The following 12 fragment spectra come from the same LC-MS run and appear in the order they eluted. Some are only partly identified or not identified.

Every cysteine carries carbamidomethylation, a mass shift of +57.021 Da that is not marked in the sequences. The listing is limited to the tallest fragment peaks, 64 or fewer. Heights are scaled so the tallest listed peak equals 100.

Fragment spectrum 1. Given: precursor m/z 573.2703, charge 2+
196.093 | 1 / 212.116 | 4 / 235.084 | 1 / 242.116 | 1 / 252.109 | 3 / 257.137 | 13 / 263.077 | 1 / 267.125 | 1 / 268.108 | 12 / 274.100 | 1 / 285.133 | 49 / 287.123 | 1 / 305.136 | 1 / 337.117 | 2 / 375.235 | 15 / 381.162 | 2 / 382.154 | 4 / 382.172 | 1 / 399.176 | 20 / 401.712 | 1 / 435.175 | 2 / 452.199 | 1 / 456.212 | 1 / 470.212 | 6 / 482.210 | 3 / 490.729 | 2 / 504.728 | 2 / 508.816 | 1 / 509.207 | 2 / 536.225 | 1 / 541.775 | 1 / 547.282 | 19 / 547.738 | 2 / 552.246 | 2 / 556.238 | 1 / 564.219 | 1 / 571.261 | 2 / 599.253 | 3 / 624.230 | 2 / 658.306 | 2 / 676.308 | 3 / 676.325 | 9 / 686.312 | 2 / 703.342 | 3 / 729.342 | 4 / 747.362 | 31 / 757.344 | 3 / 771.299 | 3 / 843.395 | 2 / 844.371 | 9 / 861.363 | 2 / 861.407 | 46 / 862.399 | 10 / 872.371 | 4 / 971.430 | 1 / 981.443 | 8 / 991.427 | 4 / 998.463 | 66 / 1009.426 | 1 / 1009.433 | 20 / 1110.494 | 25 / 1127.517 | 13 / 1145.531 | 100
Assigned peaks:
- 375.235: y3 +VTR
- 547.282: y5 +GD
- 676.325: y6 +E
- 747.362: y7 +A
- 861.407: y8 +N
- 998.463: y9 +H
- 285.133: b2 +FH
- 399.176: b3 +N
- 470.212: b4 +A
- 599.253: b5 +E
- 771.299: b7 +GD
- 971.430: b9 +VT
- 658.306: y6-H2O
- 729.342: y7-H2O
- 843.395: y8-H2O
- 844.371: y8-NH3
- 981.443: y9-NH3
- 490.729: y9-H2O^2
- 267.125: b2-H2O
- 381.162: b3-H2O
- 382.154: b3-NH3
- 452.199: b4-H2O
- 257.137: a2
- 571.261: a5
- 1145.531: precursor
- 252.109: internal HN
Peptide call: FHNAEGDVTR, probability 99%
Molecular formula: C48H72N16O17
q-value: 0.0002
Measured neutral mass: 1144.526 Da

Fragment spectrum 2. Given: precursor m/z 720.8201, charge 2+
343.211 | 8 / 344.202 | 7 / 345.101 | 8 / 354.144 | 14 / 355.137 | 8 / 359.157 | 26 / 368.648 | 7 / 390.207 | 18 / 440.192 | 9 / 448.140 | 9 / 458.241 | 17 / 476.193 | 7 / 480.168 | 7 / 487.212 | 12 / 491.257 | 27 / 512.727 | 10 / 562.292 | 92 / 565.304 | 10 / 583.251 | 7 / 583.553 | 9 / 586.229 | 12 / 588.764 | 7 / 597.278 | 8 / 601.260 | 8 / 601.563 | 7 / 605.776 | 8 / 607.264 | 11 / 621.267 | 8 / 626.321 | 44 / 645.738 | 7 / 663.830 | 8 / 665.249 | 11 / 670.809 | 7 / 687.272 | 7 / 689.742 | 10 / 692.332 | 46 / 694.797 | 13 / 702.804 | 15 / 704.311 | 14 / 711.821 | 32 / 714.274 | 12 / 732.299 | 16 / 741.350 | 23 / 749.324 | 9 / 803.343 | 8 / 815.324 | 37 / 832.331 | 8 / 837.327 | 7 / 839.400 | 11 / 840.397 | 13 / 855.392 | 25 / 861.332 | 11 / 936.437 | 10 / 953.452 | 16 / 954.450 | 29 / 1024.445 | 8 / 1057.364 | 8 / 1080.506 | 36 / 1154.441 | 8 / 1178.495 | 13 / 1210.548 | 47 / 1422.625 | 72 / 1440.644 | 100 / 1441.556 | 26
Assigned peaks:
- 343.211: y3 +APR
- 458.241: y4 +D
- 626.321: y6 +PA
- 741.350: y7 +D
- 855.392: y8 +N
- 815.324: b8
- 711.821: precursor-H2O^2
- 1440.644: precursor
Peptide call: LDGDGQNDPADAPR, probability 80%
Measured neutral mass: 1439.626 Da

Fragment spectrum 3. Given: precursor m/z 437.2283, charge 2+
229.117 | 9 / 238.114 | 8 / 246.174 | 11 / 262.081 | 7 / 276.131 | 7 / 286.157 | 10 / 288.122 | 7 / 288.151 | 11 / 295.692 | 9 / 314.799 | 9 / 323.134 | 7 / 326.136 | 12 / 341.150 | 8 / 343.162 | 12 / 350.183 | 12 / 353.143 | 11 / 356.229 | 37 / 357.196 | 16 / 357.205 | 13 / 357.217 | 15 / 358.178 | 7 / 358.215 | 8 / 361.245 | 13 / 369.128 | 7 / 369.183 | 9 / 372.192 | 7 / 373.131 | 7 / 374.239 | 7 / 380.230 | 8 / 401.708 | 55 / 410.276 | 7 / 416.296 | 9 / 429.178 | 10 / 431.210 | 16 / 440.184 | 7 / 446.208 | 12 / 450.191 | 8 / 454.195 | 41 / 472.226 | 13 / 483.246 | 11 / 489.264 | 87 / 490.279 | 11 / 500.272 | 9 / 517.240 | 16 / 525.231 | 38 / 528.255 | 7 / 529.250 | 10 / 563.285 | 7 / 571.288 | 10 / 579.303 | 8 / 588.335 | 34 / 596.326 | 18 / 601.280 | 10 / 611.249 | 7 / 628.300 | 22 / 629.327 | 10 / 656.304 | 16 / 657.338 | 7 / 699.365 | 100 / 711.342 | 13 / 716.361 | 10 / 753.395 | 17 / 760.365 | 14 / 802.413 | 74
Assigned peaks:
- 374.239: y3 +QVK
- 489.264: y4 +D
- 588.335: y5 +V
- 802.413: y7 +MT[Dehydrated]
- 401.708: y7^2
- 356.229: y3-H2O
- 357.217: y3-NH3
- 286.157: y5-NH3^2
- 611.249: b6-NH3
- 343.162: internal VDQ
- 429.178: internal MT[Dehydrated]VD
Peptide call: AMT[Dehydrated]VDQVK, probability 90%
Molecular formula: C37H64N10O12S
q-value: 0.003
Measured neutral mass: 872.442 Da

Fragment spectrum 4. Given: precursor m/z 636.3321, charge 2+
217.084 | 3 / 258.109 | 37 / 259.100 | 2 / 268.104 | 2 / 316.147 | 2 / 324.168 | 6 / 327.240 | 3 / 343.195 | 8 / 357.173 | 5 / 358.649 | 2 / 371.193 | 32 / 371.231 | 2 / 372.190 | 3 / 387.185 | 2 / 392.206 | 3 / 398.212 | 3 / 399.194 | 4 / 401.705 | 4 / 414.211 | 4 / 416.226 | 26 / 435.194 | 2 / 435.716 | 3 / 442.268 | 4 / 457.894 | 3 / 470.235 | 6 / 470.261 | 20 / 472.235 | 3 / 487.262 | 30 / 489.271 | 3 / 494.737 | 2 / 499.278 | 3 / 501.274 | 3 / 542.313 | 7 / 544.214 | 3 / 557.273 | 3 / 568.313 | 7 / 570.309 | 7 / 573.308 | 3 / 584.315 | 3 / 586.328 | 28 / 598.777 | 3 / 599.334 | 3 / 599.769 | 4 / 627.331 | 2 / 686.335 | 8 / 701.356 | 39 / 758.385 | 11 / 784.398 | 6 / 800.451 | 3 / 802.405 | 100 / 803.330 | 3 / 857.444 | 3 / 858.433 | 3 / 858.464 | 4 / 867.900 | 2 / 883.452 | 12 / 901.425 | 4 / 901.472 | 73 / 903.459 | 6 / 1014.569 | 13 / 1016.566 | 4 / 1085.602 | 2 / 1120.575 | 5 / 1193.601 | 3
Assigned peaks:
- 416.226: y4
- 487.262: y5 +A
- 586.328: y6 +V
- 701.356: y7 +D
- 802.405: y8 +T
- 401.705: y8^2
- 901.472: y9 +V
- 1085.602: y11 +AI
- 258.109: b3 +DAA
- 371.193: b4 +I
- 470.261: b5 +V
- 686.335: b7 +TD
- 398.212: y4-H2O
- 399.194: y4-NH3
- 470.235: y5-NH3
- 784.398: y8-H2O
- 570.309: y12-NH3^2
- 343.195: a4
- 442.268: a5
- 627.331: precursor-H2O^2
- 217.084: internal TD
- 387.185: internal TDVA
Peptide call: DAAIVTDVAGT[Dehydrated]TR, probability 45%; or DAAIVTDVAGTT[Dehydrated]R, probability 45%
Too few site-determining ions to place the modification firmly.
Measured neutral mass: 1270.650 Da

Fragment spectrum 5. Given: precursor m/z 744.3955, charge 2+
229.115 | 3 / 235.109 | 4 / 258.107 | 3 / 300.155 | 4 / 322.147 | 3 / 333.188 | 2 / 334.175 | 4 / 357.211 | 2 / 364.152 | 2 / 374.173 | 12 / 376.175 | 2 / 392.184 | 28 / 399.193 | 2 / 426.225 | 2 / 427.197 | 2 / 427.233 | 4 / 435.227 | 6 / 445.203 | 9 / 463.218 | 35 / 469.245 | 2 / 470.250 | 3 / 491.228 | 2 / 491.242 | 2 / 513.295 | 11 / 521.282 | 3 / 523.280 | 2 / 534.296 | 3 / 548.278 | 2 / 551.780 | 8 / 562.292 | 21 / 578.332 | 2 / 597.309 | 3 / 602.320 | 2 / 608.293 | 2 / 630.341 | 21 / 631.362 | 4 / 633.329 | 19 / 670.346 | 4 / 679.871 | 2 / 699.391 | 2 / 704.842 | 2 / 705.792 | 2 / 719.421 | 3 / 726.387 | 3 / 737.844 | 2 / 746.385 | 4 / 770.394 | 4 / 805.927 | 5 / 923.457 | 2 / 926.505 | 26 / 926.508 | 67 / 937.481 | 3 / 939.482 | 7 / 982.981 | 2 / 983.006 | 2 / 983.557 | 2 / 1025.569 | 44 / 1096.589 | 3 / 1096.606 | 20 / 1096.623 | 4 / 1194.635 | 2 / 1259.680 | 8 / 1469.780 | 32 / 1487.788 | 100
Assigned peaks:
- 333.188: y3 +ASR
- 633.329: y7
- 1025.569: y11
- 513.295: y11^2
- 1096.606: y12 +A
- 1259.680: y13 +Y
- 630.341: y13^2
- 679.871: y14^2 +V
- 229.115: b2 +EV
- 392.184: b3 +Y
- 463.218: b4 +A
- 562.292: b5 +V
- 926.505: b9
- 374.173: b3-H2O
- 445.203: b4-H2O
- 435.227: a4
- 534.296: a5
- 1487.788: precursor
- 235.109: internal YA
- 334.175: internal VYA
- 469.245: internal PAASAA
Peptide call: EVYAVLT[Dehydrated]PAASAASR, probability 75%; or EVYAVLTPAAS[Dehydrated]AASR, probability 10%
Too few site-determining ions to place the modification firmly.
Measured neutral mass: 1486.776 Da

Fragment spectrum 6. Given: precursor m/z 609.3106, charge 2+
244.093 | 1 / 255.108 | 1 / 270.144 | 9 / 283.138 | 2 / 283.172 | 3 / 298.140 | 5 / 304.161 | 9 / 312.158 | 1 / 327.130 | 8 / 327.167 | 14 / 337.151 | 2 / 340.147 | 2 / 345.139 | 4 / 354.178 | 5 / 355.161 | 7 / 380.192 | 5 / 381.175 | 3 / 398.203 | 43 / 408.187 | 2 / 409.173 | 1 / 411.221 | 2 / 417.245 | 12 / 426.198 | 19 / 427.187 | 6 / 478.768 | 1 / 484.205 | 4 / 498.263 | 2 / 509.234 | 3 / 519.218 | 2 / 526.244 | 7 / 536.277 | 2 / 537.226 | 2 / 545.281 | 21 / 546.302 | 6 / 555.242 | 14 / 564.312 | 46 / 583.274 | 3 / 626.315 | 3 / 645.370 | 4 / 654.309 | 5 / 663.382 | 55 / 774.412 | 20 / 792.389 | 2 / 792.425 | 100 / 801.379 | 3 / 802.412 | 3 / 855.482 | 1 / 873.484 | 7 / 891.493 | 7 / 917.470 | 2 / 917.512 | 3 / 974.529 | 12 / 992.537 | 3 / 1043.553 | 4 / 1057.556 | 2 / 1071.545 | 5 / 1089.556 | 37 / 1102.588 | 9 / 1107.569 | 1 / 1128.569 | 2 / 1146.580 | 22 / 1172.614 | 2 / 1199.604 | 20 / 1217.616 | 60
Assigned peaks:
- 304.161: y2 +ER
- 417.245: y3 +L
- 564.312: y4 +F
- 663.382: y5 +V
- 792.425: y6 +E
- 891.493: y7 +V
- 974.529: y8 +T[Dehydrated]
- 1089.556: y9 +D
- 545.281: y9^2
- 1146.580: y10 +G
- 244.093: b3 +AGD
- 327.130: b4 +T[Dehydrated]
- 426.198: b5 +V
- 555.242: b6 +E
- 654.309: b7 +V
- 801.379: b8 +F
- 546.302: y4-H2O
- 645.370: y5-H2O
- 774.412: y6-H2O
- 873.484: y7-H2O
- 478.768: y8-H2O^2
- 1071.545: y9-H2O
- 536.277: y9-H2O^2
- 1128.569: y10-H2O
- 408.187: b5-H2O
- 537.226: b6-H2O
- 398.203: a5
- 626.315: a7
- 1217.616: precursor
- 298.140: internal DT[Dehydrated]V
- 312.158: internal T[Dehydrated]VE
- 355.161: internal GDT[Dehydrated]V
- 411.221: internal T[Dehydrated]VEV
Peptide call: AGDT[Dehydrated]VEVFLER, probability 75%; or AGD[Dehydrated]TVEVFLER, probability 5%
Too few site-determining ions to place the modification firmly.
Measured neutral mass: 1216.607 Da

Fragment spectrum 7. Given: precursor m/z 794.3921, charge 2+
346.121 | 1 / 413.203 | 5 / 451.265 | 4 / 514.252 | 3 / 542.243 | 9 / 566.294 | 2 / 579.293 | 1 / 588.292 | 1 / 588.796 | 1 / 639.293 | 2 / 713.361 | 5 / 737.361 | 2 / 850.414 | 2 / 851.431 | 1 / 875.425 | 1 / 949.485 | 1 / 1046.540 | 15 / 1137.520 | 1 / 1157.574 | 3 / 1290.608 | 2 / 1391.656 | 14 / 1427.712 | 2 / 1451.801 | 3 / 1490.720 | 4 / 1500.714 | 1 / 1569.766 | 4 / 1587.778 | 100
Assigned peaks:
- 451.265: y3 +LYR
- 566.294: y4 +D
- 713.361: y5 +F
- 850.414: y6 +H
- 949.485: y7 +V
- 1046.540: y8 +P
- 588.292: y9^2 +E
- 1290.608: y10 +D
- 1391.656: y11 +T
- 1490.720: y12 +V
- 413.203: b4
- 542.243: b5 +E
- 639.293: b6 +P
- 875.425: b8 +VH
- 1137.520: b10 +FD
- 1157.574: y9-H2O
- 579.293: y9-H2O^2
- 737.361: y12-NH3^2
- 514.252: a5
- 1587.778: precursor
- 346.121: internal TDE
- 588.796: y9^2 M+1
Peptide call: PVTDEPVHFDLYR, probability 99%
Molecular formula: C73H106N18O22
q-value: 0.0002
Measured neutral mass: 1586.770 Da

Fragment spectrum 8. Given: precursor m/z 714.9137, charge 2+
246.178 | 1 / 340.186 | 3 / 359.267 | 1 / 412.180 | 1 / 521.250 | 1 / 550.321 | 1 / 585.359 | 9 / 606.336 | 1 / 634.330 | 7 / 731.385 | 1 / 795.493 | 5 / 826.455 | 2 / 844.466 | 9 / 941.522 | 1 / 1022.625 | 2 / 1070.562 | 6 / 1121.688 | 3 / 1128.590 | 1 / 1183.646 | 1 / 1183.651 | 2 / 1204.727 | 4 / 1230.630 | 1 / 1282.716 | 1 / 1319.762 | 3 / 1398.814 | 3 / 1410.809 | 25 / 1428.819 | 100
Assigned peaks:
- 246.178: y2 +VK
- 359.267: y3 +L
- 585.359: y5 +PE
- 795.493: y7 +PL
- 1022.625: y10 +GGL
- 1121.688: y11 +V
- 1204.727: y12 +T[Dehydrated]
- 521.250: b6
- 634.330: b7 +L
- 731.385: b8 +P
- 844.466: b9 +L
- 941.522: b10 +P
- 1070.562: b11 +E
- 1183.646: b12 +L
- 1282.716: b13 +V
- 826.455: b9-H2O
- 606.336: a7
- 1428.819: precursor
- 340.186: internal LPE
- 550.321: internal PLPEL
Peptide call: HST[Dehydrated]VGGLPLPELVK, probability 85%; or HS[Dehydrated]TVGGLPLPELVK, probability 5%
Too few site-determining ions to place the modification firmly.
Molecular formula: C66H109N17O18
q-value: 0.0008
Measured neutral mass: 1427.813 Da

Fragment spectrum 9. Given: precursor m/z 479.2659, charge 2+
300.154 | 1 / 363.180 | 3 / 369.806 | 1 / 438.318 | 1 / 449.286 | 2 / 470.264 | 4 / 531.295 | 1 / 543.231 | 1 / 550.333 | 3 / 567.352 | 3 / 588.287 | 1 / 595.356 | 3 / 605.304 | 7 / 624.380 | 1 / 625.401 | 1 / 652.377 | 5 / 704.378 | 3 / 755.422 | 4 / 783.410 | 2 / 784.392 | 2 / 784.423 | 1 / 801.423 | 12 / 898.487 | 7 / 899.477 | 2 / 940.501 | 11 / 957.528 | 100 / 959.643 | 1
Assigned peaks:
- 363.180: y3 +GMR
- 605.304: y5 +IE
- 704.378: y6 +V
- 801.423: y7 +P
- 595.356: b5
- 652.377: b6 +G
- 783.410: b7 +M
- 588.287: y5-NH3
- 784.392: y7-NH3
- 449.286: b4-NH3
- 624.380: a6
- 755.422: a7
- 470.264: precursor-H2O^2
- 957.528: precursor
- 300.154: internal IEG
Peptide call: RPVIEGMR, probability 99%
Molecular formula: C40H72N14O11S
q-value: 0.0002
Measured neutral mass: 956.517 Da

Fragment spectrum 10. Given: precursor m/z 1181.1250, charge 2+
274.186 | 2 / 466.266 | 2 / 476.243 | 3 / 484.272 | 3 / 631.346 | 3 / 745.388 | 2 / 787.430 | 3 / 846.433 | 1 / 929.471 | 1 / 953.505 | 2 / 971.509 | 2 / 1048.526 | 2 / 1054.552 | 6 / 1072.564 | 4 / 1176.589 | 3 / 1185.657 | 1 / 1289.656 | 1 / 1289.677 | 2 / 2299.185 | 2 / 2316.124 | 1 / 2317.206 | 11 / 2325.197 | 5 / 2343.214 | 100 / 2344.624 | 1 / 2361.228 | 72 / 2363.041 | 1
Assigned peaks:
- 274.186: y2 +VR
- 476.243: y4 +SD
- 787.430: y7 +PTI
- 971.509: y9 +T[Dehydrated]T
- 1072.564: y10 +T
- 1185.657: y11 +I
- 484.272: b5
- 631.346: b6 +F
- 745.388: b7 +N
- 846.433: b8 +T
- 1048.526: b10 +TT
- 1176.589: b12 +GA
- 1289.677: b13 +I
- 953.505: y9-H2O
- 1054.552: y10-H2O
- 466.266: b5-H2O
- 929.471: b9-H2O
- 2361.228: precursor
Peptide call: TPITAFNTTTGAITT[Dehydrated]TPTISDVR, probability 45%; or TPITAFNTTTGAITTT[Dehydrated]PTISDVR, probability 45%
Too few site-determining ions to place the modification firmly.
Measured neutral mass: 2360.235 Da

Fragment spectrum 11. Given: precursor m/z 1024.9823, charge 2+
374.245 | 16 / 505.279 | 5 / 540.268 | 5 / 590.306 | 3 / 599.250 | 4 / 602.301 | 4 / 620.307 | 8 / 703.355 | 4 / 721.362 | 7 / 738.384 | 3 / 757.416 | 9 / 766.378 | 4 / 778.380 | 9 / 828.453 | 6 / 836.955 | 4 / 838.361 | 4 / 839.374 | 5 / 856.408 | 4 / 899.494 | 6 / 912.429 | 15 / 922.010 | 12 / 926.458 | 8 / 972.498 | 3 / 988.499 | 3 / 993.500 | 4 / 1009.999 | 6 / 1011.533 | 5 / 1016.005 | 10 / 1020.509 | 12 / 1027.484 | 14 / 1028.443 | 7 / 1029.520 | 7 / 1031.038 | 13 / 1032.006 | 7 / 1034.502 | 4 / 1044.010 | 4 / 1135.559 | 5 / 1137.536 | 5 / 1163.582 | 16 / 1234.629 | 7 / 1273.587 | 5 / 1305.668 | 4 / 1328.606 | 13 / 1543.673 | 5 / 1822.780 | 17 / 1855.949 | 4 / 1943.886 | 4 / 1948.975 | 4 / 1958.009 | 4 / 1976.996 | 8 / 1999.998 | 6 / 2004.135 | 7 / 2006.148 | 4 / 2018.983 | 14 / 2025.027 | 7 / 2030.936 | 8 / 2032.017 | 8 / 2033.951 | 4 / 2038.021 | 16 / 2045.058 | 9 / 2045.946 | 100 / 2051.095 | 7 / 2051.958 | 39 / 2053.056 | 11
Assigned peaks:
- 540.268: y4
- 912.429: y8
- 1328.606: y12
- 838.361: y15^2 +MN[Deamidated]T
- 1822.780: y16 +F
- 374.245: b3 +ILF
- 505.279: b4 +M
- 620.307: b5 +N[Deamidated]
- 721.362: b6 +T
- 778.380: b7 +G
- 1137.536: b10 +PDF
- 602.301: b5-H2O
- 703.355: b6-H2O
Peptide call: ILFMN[Deamidated]TGPDFPTSSYETK, probability 90%
Molecular formula: C93H137N19O31S
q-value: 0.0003
Measured neutral mass: 2047.950 Da

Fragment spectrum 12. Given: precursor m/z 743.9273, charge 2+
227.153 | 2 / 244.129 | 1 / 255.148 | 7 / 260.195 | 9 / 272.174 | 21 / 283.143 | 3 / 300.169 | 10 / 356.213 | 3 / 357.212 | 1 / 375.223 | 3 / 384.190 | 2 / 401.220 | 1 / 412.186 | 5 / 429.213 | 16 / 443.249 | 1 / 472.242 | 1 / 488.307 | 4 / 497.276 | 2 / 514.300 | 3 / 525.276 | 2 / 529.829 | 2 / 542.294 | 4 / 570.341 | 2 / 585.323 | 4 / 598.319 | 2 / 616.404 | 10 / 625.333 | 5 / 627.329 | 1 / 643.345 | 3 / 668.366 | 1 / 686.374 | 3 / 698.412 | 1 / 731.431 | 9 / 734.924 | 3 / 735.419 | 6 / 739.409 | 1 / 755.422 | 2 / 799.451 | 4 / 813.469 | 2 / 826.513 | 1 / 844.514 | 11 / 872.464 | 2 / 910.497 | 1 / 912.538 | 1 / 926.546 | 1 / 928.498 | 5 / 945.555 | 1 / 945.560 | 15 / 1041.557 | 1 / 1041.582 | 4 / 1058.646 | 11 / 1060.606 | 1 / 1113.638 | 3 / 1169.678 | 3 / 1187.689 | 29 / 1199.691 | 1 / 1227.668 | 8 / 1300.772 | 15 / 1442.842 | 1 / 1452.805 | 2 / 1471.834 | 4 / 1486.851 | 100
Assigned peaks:
- 260.195: y2 +IK
- 375.223: y3 +D
- 488.307: y4 +L
- 616.404: y5 +K
- 731.431: y6 +D
- 844.514: y7 +L
- 945.560: y8 +T
- 1058.646: y9 +L
- 529.829: y9^2
- 1187.689: y10 +E
- 1300.772: y11 +L
- 300.169: b2 +WL
- 429.213: b3 +E
- 542.294: b4 +L
- 643.345: b5 +T
- 1227.668: b10
- 357.212: y3-H2O
- 826.513: y7-H2O
- 1169.678: y10-H2O
- 625.333: b5-H2O
- 272.174: a2
- 401.220: a3
- 514.300: a4
- 734.924: precursor-H2O^2
- 735.419: precursor-NH3^2
- 1486.851: precursor
- 244.129: internal DK
- 443.249: internal LTLD
- 472.242: internal DKLD
Peptide call: WLELTLDKLDIK, probability 99%
Molecular formula: C70H115N15O20
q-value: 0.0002
Measured neutral mass: 1485.840 Da

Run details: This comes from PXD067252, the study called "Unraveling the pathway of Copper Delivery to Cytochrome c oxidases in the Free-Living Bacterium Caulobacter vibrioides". Sample: Caulobacter vibrioides NA1000. Sample details: strain: NA1000; material: whole cells. The digesting enzyme was trypsin. The measurements were made on timsTOF Pro.